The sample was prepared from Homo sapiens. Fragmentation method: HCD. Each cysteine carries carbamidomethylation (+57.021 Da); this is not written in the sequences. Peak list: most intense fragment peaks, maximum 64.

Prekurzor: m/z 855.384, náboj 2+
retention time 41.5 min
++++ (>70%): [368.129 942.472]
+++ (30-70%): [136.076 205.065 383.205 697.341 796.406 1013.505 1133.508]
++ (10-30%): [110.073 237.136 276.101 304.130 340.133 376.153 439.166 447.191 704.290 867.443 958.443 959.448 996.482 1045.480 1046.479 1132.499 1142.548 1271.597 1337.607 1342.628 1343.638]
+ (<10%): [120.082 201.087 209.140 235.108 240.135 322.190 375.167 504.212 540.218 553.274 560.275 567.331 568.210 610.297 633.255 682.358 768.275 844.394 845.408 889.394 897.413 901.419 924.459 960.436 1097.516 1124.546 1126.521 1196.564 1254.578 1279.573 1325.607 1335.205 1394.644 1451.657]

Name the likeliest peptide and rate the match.
M(+15.99)GYAEEAPYDAIHVGA [very high]

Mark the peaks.
ion	m/z
y4	383.205
y6 +AI	567.331
y7 +D	682.358
y8 +Y	845.408
y9 +P	942.472
y10 +A	1013.505
y11 +E	1142.548
y12 +E	1271.597
y13 +A	1342.628
b2 +M(+15.99)G	205.065
b3 +Y	368.129
b4 +A	439.166
b5 +E	568.210
y9-H2O	924.459
y11-H2O	1124.546
b3-CH4SO	304.130
b4-CH4SO	375.167
b5-CH4SO	504.212
b6-CH4SO	633.255
b7-CH4SO	704.290
a3	340.133
a5	540.218
internal AE	201.087
internal HV-CO	209.140
internal YA	235.108
internal HV	237.136
internal AIH	322.190
internal PYD	376.153
internal APYD	447.191
internal PYDAI	560.275
imm(H)	110.073
imm(Y)	136.076
y13 isotope	1343.638

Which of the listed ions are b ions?
b2, b3, b4 and b5.

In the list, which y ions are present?
y4, y6, y7, y8, y9, y10, y11, y12 and y13.